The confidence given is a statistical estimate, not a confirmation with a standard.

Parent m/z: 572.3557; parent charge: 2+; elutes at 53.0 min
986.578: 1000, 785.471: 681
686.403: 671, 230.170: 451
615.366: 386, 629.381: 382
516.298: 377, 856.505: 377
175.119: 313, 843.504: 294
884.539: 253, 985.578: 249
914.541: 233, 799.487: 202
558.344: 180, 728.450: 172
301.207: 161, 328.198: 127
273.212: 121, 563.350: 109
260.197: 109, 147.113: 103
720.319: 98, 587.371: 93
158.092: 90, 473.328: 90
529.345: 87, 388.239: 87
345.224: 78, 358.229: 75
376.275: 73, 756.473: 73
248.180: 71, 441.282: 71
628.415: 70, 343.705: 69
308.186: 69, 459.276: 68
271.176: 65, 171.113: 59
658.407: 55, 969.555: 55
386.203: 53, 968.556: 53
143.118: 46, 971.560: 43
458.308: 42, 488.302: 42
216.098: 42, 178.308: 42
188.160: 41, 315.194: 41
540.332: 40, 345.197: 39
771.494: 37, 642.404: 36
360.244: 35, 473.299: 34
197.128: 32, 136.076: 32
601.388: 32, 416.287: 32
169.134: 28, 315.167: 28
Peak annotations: 175.12 -> y1 +R, 345.22 -> y3 +GI, 458.31 -> y4 +I, 529.35 -> y5 +A, 628.42 -> y6 +V, 756.47 -> y7 +Q, 843.50 -> y8 +S, 301.21 -> b1 +(tmt)-A, 388.24 -> b2 +S, 516.30 -> b3 +Q, 615.37 -> b4 +V, 686.40 -> b5 +A, 799.49 -> b6 +I, 856.51 -> b7 +G, 158.09 -> y1-NH3, 271.18 -> y2-NH3, 328.20 -> y3-NH3, 441.28 -> y4-NH3, 273.21 -> a1, 360.24 -> a2, 488.30 -> a3, 587.37 -> a4, 658.41 -> a5, 771.49 -> a6, 563.35 -> precursor-H2O++, 143.12 -> internal-VA-CO, 171.11 -> internal-VA, 216.10 -> internal-SQ, 315.17 -> internal-SQV, 386.20 -> internal-SQVA, 230.17 -> intact tag
Candidate sequences: {"(tmt)-ASQVAIGIR": "99%"}
Modifications: a TMT 6/10/11-plex tag on the N-terminus
Molecular formula: C47[13C]4H91N14[15N]O14
Mass error: -0.5 ppm
Share of listed intensity explained: 51%
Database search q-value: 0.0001
Organism: Mus musculus
Order not fixed by the main ion series: none

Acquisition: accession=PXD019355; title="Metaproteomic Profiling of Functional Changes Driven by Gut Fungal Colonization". In terms of species, the sample is from Mus musculus. Conditions of this sample: material: jejunal tissue. Proteolytic enzyme: trypsin. Peptides were fragmented with HCD and the spectra were recorded on Orbitrap Fusion Lumos.